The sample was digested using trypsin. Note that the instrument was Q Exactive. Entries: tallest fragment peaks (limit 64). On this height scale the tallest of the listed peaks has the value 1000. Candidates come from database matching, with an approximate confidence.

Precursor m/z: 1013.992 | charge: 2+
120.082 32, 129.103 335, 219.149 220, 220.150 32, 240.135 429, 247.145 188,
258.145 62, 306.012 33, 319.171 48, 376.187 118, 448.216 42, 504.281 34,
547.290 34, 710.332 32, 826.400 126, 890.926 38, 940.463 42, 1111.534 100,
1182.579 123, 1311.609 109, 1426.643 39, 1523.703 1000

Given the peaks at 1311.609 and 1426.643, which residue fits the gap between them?
Observed 115.034, residue mass 115.027, matched to aspartate (D).

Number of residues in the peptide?
A total of 18 residues.

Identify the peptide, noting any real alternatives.
1) FVEKPDEATAQTYVESGR (99%)

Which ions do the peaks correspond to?
120.082 (imm(F)), 219.149 (a2), 240.135 (internal EK-H2O), 247.145 (b2), 258.145 (internal EK), 319.171 (y3), 376.187 (b3), 448.216 (y4), 504.281 (b4), 547.290 (y5), 826.400 (y15^2), 890.926 (y16^2), 940.463 (y17^2), 1111.534 (y10), 1182.579 (y11), 1311.609 (y12), 1426.643 (y13), 1523.703 (y14)

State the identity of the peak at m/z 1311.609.
The signal at m/z 1311.609 is annotated y12: the last 12 residues (EATAQTYVESGR), charge 1+.

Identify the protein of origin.
mannose-1-phosphate guanylyltransferase (BruAb2_0834, Q577F7), residues 170 to 187.